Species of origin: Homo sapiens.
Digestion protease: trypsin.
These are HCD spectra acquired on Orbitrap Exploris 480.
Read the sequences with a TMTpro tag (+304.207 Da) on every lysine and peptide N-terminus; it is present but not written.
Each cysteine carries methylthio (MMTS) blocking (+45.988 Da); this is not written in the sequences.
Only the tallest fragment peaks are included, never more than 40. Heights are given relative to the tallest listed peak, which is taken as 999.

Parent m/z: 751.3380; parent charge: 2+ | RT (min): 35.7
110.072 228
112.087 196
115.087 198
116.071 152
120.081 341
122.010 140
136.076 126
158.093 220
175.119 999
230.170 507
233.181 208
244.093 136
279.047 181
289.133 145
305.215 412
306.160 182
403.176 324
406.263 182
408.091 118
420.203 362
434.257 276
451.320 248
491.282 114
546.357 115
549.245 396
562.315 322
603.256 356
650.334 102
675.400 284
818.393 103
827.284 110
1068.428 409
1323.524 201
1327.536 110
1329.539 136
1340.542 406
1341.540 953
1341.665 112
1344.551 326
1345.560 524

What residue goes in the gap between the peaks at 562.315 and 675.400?
The interval measures 113.085 and matches leucine or isoleucine (L/I), residue mass 113.084.

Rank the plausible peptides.
EGALCEENMR
How sure: high

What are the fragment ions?
175.119 y1+, 306.160 y2+, 420.203 y3+, 549.245 y4+, 827.284 y6+, 1068.428 y9+, 434.257 b1+, 491.282 b2+, 562.315 b3+, 675.400 b4+, 158.093 y1-NH3+, 289.133 y2-NH3+, 403.176 y3-NH3+, 406.263 a1+, 408.091 int(CEE), 112.087 Imm-R-NH3, 305.215 whole tag

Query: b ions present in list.
b1, b2, b3 and b4.